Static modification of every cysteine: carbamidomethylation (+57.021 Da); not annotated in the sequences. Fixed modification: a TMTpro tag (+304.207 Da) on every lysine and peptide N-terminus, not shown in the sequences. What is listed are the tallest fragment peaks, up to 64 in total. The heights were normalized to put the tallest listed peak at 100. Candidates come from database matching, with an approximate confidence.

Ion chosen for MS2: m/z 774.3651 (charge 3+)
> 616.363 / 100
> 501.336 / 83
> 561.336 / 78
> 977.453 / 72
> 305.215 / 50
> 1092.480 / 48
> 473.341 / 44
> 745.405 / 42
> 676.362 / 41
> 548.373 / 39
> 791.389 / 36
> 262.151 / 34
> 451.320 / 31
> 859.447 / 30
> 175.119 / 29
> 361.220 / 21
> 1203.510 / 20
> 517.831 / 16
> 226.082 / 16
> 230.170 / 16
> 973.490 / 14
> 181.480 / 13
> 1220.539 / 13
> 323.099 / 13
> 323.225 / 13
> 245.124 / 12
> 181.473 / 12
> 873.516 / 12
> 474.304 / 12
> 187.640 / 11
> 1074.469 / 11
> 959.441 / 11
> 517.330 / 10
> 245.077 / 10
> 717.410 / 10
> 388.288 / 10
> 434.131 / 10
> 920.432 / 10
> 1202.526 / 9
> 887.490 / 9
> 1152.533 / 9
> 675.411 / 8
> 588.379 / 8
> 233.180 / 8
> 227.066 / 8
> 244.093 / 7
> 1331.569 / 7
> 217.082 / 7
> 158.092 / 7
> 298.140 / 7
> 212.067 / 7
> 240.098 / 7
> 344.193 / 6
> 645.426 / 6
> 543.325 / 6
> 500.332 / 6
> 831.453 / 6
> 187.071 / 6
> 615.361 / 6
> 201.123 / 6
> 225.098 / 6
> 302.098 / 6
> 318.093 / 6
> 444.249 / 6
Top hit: PVDENNQQDGEDDSLVSR [99%]
Chemical formula: C87[13C]7H150N26[15N]2O40 | Monoisotopic mass: 2320.0740 Da | Error: -0.2 ppm | Cleavages seen: 16 of 17 | Protein: Nuclear pore complex protein Nup98-Nup96 (Nup98, Q6PFD9) | Protein positions: 640-657 | Species: Mus musculus | Precursor neutral mass: 2320.073 Da
Identified fragments: y1 175.119 | y2 262.151 | y3 361.220 | y4 474.304 | y5 561.336 | y6 676.362 | y7 791.389 | y8 920.432 | y9 977.453 | y10 1092.480 | y11 1220.539 | b2 501.336 | b3 616.363 | b4 745.405 | b5 859.447 | b6 973.490 | y1-NH3 158.092 | y2-NH3 245.124 | y3-NH3 344.193 | y5-H2O 543.325 | y9-H2O 959.441 | y10-H2O 1074.469 | y11-H2O 1202.526 | y11-NH3 1203.510 | y12-NH3 1331.569 | a2 473.341 | a4 717.410 | a5 831.453 | int GE 187.071 | int SL 201.123 | int DE-CO 217.082 | int EN-H2O 226.082 | int DE-H2O 227.066 | int EN 244.093 | int DE 245.077 | int DGE 302.098 | int DDS 318.093 | cleaved tag 305.215

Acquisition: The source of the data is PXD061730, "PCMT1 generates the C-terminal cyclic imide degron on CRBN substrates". Species listed for the study: Homo sapiens and Mus musculus. Recorded for this sample: run type: fraction series; material: hippocampus; tmt channels: wild type and Crbn knockout mice (4 each); fraction: 14. The peptides result from digestion with trypsin. Data were collected with HCD fragmentation on Orbitrap Eclipse.